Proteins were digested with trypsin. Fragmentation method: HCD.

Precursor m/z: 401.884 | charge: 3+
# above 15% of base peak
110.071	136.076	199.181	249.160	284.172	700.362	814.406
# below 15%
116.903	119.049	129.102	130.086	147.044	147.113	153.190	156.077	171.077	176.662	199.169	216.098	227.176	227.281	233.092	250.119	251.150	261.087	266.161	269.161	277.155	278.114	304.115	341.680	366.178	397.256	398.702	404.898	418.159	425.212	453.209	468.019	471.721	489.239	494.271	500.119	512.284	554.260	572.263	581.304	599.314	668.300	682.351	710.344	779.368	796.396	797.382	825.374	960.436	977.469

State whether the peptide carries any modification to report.
No modification to report.

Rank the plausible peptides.
LLYNTSDLHK (99%)

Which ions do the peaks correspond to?
ion	m/z
immonium Y	136.076
a2	199.181
immonium H	110.071
y7	814.406
y2	284.172
int(LY-CO)	249.160
y6	700.362
y5	599.314
b2	227.176
y2-H2O	266.161
y7-NH3	797.382
int(YN)	278.114
y3	397.256
y4	512.284
int(LH)	251.150
y1	147.113
y8	977.469
y7-H2O	796.396
y1-H2O	129.102
y1-NH3	130.086
int(LY)	277.155
y7-H2O^2	398.702
int(DLH)	366.178
y6-H2O	682.351
int(YN-CO)	250.119
int(SDLH)	453.209
int(NT)	216.098
y5-H2O	581.304
y6-H2O^2	341.680
int(TSD)	304.115
y8-NH3	960.436
y4-H2O	494.271
int(NTSD)	418.159
y8^2	489.239

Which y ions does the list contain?
y1, y2, y3, y4, y5, y6, y7 and y8.

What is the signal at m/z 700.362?
For m/z 700.362, the assignment is y6: the last 6 residues (TSDLHK), charge 1+.

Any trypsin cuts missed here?
None present.

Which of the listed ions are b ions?
b2.